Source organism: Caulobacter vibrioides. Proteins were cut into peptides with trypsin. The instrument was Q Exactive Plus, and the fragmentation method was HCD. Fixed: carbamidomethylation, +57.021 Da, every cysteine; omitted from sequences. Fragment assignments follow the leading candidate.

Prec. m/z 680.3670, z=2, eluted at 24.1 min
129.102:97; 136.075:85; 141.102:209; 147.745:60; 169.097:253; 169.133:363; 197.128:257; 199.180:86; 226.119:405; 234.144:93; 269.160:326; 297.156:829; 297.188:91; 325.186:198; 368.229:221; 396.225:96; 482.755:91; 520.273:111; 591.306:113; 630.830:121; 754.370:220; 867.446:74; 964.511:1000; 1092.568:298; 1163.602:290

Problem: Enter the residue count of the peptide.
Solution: A total of 14 residues.

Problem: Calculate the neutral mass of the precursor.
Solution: A neutral mass of 1358.719 Da follows from (m/z − 1.00728) × 2.

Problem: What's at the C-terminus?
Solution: Residue: lysine (K).

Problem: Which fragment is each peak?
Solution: 234.144 [y2] | 520.273 [y5] | 591.306 [y6] | 754.370 [y7] | 867.446 [y8] | 964.511 [y9] | 482.755 [y9^2] | 1092.568 [y11] | 1163.602 [y12] | 630.830 [y13^2] | 197.128 [b2] | 325.186 [b4] | 396.225 [b5] | 129.102 [y1-18] | 169.133 [a2] | 368.229 [a5] | 141.102 [int(PA-28)] | 169.097 [int(PA)] | 226.119 [int(PAG)] | 297.156 [int(PAGA)] | 136.075 [imm(Y)]

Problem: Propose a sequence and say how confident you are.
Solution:
#1 VPAGAPLYASAQSK 99%

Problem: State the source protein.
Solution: Tetratricopeptide repeat family protein (CCNA_01396, A0A0H3C996), residues 334 to 347.

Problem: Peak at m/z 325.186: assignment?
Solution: m/z 325.186 corresponds to b4, i.e. the first 4 residues (VPAG), charge 1+.